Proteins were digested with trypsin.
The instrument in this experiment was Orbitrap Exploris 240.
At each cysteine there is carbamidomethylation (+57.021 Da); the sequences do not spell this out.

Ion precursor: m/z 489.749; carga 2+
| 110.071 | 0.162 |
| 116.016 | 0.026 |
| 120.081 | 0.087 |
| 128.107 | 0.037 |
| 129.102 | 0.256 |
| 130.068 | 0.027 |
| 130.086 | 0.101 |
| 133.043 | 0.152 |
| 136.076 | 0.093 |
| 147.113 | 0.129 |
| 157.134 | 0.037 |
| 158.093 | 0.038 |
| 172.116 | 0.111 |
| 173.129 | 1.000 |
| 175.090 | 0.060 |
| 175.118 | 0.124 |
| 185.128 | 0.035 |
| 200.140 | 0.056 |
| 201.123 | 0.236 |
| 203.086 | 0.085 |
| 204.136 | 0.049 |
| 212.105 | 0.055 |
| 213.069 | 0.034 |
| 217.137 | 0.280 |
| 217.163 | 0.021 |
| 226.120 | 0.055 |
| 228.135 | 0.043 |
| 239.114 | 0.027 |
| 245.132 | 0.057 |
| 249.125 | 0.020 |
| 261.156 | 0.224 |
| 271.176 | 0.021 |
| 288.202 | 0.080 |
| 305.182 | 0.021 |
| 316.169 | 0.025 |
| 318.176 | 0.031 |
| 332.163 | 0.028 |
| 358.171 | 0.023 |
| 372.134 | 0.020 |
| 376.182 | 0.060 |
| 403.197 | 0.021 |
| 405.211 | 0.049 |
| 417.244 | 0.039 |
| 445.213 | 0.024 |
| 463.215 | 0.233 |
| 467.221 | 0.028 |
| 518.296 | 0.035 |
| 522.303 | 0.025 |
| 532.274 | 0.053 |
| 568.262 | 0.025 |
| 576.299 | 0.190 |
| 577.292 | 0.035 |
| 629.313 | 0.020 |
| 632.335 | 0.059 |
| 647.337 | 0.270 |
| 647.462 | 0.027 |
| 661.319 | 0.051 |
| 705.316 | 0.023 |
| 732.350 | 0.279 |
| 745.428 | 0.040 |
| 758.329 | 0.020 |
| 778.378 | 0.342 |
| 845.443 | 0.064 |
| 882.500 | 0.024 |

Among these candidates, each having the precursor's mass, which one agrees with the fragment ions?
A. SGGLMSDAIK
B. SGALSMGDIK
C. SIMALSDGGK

SIMALSDGGK, candidate C.

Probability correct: 0.99
Ions assigned: y1 +K (147.113), y2 +G (204.136), y3 +G (261.156), y4 +D (376.182), y5 +S (463.215), y6 +L (576.299), y7 +A (647.337), y8 +M (778.378), b2 +SI (201.123), b3 +M (332.163), b4 +A (403.197), y1-H2O (129.102), y1-NH3 (130.086), y4-H2O (358.171), a2 (173.129), int AL-CO (157.134), int MA-CO (175.090), int AL (185.128), int MA (203.086)
Apparently also in the isolation window: MLAEDELR, charge 2, m/z 488.74; its peaks: y1 (175.118), b2 (245.132), y2 (288.202), b3 (316.169), y3 (417.244), b4 (445.213), y4 (532.274), y5 (661.319), y6 (732.350)